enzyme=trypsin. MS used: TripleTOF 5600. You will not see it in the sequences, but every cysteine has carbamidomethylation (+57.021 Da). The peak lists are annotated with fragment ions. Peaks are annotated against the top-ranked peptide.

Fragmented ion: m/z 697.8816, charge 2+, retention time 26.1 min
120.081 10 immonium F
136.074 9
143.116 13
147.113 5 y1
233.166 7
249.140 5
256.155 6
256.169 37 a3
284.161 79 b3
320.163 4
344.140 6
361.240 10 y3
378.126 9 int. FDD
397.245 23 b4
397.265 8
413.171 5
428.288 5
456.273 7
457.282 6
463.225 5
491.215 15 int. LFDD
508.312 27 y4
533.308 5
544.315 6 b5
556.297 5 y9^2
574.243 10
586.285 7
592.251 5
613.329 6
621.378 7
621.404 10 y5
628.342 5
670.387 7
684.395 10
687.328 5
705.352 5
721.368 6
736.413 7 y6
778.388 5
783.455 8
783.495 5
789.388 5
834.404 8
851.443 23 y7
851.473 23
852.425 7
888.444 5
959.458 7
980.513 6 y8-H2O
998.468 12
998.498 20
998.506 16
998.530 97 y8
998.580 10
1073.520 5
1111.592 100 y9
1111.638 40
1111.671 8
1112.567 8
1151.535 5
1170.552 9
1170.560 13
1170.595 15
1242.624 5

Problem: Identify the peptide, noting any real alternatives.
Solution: [+42.0106]-AGILFDDIFTIK
Confidence: 0.99
Alternatives: n/a

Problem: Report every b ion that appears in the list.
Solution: b3, b4 and b5.

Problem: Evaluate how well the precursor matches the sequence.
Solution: Theory gives m/z 697.8819; the error is then -0.5 ppm.

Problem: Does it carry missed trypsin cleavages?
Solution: Zero.